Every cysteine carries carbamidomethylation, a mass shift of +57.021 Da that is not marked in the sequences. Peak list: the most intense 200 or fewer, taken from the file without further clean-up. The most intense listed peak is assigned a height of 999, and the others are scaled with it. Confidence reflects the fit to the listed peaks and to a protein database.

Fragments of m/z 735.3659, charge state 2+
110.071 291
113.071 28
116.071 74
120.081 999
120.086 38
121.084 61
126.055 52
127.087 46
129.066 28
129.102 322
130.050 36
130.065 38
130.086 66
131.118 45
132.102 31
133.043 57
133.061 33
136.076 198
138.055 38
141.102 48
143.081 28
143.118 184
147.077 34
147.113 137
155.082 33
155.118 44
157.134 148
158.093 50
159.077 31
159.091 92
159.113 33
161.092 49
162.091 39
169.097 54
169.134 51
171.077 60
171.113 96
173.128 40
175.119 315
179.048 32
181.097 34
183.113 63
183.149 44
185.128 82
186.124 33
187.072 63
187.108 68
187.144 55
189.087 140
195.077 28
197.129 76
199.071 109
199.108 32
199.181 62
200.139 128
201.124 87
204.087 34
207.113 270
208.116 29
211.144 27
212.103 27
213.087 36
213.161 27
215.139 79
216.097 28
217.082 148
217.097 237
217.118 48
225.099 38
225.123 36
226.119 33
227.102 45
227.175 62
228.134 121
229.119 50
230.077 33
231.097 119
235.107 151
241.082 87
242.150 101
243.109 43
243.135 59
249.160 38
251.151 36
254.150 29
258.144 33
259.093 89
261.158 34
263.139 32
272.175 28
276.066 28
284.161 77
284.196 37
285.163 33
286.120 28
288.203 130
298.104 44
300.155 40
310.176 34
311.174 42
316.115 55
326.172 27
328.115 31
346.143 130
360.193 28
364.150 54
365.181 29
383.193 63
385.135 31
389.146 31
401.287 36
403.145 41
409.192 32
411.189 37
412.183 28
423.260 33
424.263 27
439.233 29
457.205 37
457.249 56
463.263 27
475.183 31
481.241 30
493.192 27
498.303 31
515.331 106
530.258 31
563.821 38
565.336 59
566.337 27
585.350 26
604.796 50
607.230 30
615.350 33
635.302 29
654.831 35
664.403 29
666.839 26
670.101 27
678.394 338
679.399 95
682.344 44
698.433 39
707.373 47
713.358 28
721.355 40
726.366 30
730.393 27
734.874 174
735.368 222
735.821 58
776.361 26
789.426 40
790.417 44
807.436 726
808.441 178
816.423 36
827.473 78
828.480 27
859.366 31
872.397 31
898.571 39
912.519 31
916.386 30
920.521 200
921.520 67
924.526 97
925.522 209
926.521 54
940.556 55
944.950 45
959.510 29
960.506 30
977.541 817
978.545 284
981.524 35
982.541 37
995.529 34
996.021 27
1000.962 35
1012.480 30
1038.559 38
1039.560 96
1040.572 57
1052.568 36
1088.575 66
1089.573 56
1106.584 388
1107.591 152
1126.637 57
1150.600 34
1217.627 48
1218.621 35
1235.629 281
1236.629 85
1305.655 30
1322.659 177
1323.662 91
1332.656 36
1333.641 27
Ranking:
* FSEEGIEYNIIR | 0.99
Mods: none | Molecular formula: C66H100N16O22 | Error: -1.7 ppm | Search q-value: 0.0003 | Protein's organism: Bos taurus | Observed mass: 1468.717 Da | Specificity: one end was not made by the enzyme
Fragment assignments: 175.119 y1 +R, 288.203 y2 +I, 401.287 y3 +I, 515.331 y4 +N, 678.394 y5 +Y, 807.436 y6 +E, 920.521 y7 +I, 977.541 y8 +G, 1106.584 y9 +E, 1235.629 y10 +E, 1322.659 y11 +S, 235.107 b2 +FS, 364.150 b3 +E, 493.192 b4 +E, 158.093 y1-NH3, 498.303 y4-NH3, 789.426 y6-H2O, 960.506 y8-NH3, 1088.575 y9-H2O, 1217.627 y10-H2O, 217.097 b2-H2O, 346.143 b3-H2O, 475.183 b4-H2O, 207.113 a2, 726.366 precursor-H2O(2+), 735.368 precursor(2+), 143.118 GI-CO internal, 159.077 EG-CO internal, 171.113 GI internal, 187.072 EG internal, 189.087 SE-CO internal, 199.071 SE-H2O internal, 199.181 II-CO internal, 200.139 NI-CO internal, 215.139 IE-CO internal, 217.082 SE internal, 225.123 IE-H2O internal, 227.175 II internal, 228.134 NI internal, 231.097 EE-CO internal, 241.082 EE-H2O internal, 243.135 IE internal, 259.093 EE internal, 298.104 EEG-H2O internal, 300.155 EGI internal, 316.115 EEG internal, 403.145 SEEG internal, 120.081 F immonium, 136.076 Y immonium, 121.084 F immonium M+1, 208.116 a2 M+1, 679.399 y5 M+1, 808.441 y6 M+1, 921.520 y7 M+1, 978.545 y8 M+1, 1089.573 y9-H2O M+1, 1107.591 y9 M+1, 1218.621 y10-H2O M+1, 1236.629 y10 M+1, 1323.662 y11 M+1

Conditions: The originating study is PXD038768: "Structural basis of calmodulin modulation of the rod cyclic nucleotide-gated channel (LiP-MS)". The sample derives from Bos taurus. Sample details: material: rod outer segment membranes. Enzyme: trypsin. These are HCD spectra acquired on Orbitrap Exploris 480.